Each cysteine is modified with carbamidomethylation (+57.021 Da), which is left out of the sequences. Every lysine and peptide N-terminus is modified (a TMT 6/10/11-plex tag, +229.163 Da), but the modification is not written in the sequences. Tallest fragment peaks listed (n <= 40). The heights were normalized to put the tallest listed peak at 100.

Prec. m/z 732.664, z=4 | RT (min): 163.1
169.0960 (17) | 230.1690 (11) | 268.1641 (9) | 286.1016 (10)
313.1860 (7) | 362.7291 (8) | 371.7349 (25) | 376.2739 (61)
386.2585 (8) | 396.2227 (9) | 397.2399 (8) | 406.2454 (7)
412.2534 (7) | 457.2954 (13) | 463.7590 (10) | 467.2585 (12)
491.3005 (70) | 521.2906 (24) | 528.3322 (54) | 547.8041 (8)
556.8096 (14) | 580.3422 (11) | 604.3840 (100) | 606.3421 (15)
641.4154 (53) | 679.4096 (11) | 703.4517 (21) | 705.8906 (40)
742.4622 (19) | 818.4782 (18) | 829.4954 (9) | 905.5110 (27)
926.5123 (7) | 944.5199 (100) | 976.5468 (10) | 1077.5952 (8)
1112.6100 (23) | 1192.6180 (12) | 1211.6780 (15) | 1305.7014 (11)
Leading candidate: GVAALTSDPAVQAIVLDTASDVLDK
Reliability: 0.99
Formula: C123[13C]8H221N29[15N]2O43
Bond coverage: 19 of 24
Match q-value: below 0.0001
Order not fixed by the main ion series: G1-V2, P9-A10, Q12-V15
Identified fragments: 376.2739 y1, 491.3005 y2, 604.3840 y3, 703.4517 y4, 818.4782 y5, 905.5110 y6, 976.5468 y7, 1077.5952 y8, 1192.6180 y9, 1305.7014 y10, 386.2585 b2, 457.2954 b3, 528.3322 b4, 641.4154 b5, 742.4622 b6, 829.4954 b7, 944.5199 b8, 1112.6100 b10, 1211.6780 b11, 926.5123 b8-H2O, 169.0960 internal-PA, 268.1641 internal-PAV, 313.1860 internal-QAI, 396.2227 internal-PAVQ, 412.2534 internal-VQAI, 467.2585 internal-PAVQA, 580.3422 internal-PAVQAI, 230.1690 intact tag

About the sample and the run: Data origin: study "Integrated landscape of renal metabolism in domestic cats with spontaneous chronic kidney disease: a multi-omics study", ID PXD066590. Biological source: Felis catus. Sample details: material: kidney cortex. Protease used: trypsin. Acquisition was done on Orbitrap Fusion Lumos.